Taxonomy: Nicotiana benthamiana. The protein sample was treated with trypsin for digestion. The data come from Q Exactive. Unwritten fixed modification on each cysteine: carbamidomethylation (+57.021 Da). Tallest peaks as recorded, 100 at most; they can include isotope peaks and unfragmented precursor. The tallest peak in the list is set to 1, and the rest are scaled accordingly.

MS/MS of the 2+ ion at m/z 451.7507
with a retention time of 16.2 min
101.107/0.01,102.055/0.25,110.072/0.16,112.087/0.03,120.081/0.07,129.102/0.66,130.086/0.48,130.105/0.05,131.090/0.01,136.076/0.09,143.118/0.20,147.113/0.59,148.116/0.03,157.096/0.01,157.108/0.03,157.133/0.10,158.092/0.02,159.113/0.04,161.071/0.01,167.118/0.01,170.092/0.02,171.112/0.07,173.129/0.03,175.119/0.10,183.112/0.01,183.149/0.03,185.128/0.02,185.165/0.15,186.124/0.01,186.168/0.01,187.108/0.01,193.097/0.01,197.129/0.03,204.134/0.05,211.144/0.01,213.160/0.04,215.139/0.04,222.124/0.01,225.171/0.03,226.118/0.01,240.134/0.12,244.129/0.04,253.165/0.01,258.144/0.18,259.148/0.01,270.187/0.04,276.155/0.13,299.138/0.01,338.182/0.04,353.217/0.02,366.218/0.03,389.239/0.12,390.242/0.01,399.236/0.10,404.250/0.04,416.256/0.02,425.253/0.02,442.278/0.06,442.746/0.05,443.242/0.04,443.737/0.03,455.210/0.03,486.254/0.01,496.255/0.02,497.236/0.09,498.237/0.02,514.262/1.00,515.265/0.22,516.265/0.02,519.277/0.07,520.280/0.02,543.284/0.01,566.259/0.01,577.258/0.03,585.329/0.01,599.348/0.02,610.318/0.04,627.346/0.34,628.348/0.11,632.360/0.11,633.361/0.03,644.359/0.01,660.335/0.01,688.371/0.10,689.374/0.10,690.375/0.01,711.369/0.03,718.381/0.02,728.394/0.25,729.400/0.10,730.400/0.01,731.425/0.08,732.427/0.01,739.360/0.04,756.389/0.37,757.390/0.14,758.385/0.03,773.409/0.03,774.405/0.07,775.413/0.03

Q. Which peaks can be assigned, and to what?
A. 147.113 is y1, 276.155 is y2, 389.239 is y3, 399.236 is b3, 514.262 is b4, 627.346 is b5, 756.389 is b6, 129.102 is y1-H2O, 130.086 is y1-NH3, 258.144 is y2-H2O, 486.254 is y4-H2O, 253.165 is b2-NH3, 496.255 is b4-H2O, 497.236 is b4-NH3, 610.318 is b5-NH3, 739.360 is b6-NH3, 599.348 is a5, 728.394 is a6, 442.746 is precursor-H2O++, 443.242 is precursor-NH3++, 101.107 is immonium K, 102.055 is immonium E, 112.087 is immonium R-NH3, 130.105 is y1-H2O isotope, 131.090 is y1-NH3 isotope, 148.116 is y1 isotope, 259.148 is y2-H2O isotope, 390.242 is y3 isotope, 498.237 is b4-NH3 isotope, 515.265 is b4 isotope, 516.265 is b4 2nd isotope, 628.348 is b5 isotope, 729.400 is a6 isotope, 730.400 is a6 2nd isotope, 757.390 is b6 isotope

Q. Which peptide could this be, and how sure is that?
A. RIEDLEK [0.98]

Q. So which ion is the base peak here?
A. m/z 514.262 is identified as b4, representing the first 4 residues (RIED), charge 1+.